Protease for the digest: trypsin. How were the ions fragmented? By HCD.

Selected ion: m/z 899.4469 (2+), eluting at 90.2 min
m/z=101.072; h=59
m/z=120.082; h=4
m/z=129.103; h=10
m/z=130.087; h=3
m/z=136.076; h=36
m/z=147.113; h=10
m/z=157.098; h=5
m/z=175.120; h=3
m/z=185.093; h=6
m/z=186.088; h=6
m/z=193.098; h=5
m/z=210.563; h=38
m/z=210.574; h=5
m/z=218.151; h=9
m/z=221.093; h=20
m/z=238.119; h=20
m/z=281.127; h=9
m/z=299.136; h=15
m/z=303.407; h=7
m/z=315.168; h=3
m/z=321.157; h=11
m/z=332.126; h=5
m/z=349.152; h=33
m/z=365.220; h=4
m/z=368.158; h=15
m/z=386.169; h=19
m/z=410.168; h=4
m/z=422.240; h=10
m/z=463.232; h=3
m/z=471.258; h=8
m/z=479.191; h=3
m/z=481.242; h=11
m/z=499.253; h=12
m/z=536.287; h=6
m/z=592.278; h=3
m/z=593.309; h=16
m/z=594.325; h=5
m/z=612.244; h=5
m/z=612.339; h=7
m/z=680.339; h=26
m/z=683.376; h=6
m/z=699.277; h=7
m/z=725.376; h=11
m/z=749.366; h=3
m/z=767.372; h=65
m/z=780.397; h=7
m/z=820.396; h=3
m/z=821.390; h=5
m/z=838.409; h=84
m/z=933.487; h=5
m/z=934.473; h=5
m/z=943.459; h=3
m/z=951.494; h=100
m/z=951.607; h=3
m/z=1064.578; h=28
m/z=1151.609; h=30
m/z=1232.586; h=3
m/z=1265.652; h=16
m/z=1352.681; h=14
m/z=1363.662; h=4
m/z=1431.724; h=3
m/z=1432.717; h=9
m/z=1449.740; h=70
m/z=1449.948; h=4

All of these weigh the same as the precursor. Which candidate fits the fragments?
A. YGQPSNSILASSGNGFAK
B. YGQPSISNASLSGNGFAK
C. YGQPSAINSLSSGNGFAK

The answer is YGQPSNSILASSGNGFAK, option A.

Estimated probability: 0.99
Marked peaks: 147.113 = y1+, 218.151 = y2+, 365.220 = y3+, 422.240 = y4+, 536.287 = y5+, 593.309 = y6+, 680.339 = y7+, 767.372 = y8+, 838.409 = y9+, 951.494 = y10+, 1064.578 = y11+, 1151.609 = y12+, 1265.652 = y13+, 1352.681 = y14+, 1449.740 = y15+, 725.376 = y15++, 221.093 = b2+, 349.152 = b3+, 129.103 = y1-H2O+, 130.087 = y1-NH3+, 749.366 = y8-H2O+, 820.396 = y9-H2O+, 821.390 = y9-NH3+, 933.487 = y10-H2O+, 934.473 = y10-NH3+, 1431.724 = y15-H2O+, 1432.717 = y15-NH3+, 780.397 = y16-H2O++, 332.126 = b3-NH3+, 943.459 = b9-NH3+, 193.098 = a2+, 321.157 = a3+, 157.098 = int. PS-CO, 185.093 = int. PS, 186.088 = int. GQ, 281.127 = int. PSN-H2O, 299.136 = int. PSN, 315.168 = int. NSI, 386.169 = int. PSNS, 499.253 = int. PSNSI, 612.339 = int. PSNSIL, 101.072 = immonium Q, 120.082 = immonium F, 136.076 = immonium Y